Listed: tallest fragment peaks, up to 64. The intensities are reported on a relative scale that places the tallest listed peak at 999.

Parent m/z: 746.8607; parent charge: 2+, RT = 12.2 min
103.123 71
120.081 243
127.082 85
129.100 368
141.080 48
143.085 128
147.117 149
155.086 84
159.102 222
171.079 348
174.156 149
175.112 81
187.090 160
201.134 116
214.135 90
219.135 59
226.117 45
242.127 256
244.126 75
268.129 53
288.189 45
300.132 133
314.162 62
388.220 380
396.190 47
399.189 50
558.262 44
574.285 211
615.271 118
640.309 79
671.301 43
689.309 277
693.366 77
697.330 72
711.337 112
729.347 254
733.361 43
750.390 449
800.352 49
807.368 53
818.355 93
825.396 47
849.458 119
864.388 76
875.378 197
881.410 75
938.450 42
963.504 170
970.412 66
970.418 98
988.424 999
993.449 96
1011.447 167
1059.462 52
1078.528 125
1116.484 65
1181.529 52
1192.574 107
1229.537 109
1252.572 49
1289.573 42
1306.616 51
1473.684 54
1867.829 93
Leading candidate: SVNNDNVGNYQLR (99%)
Modified residues: none; Monoisotopic mass: 1491.7066 Da; Share of listed intensity explained: 14%; Bonds covered: 7 of 12; Precursor neutral mass: 1491.707 Da; Specificity: one end was not made by the enzyme; Order not shown by the fragments: S1-V2, N9-R13
Peak assignments:
mz,ion
693.366,y5
733.361,y6-NH3
750.390,y6
800.352,b8
849.458,y7
963.504,y8
1078.528,y9
1192.574,y10
1306.616,y11

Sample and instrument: Cleaved with trypsin.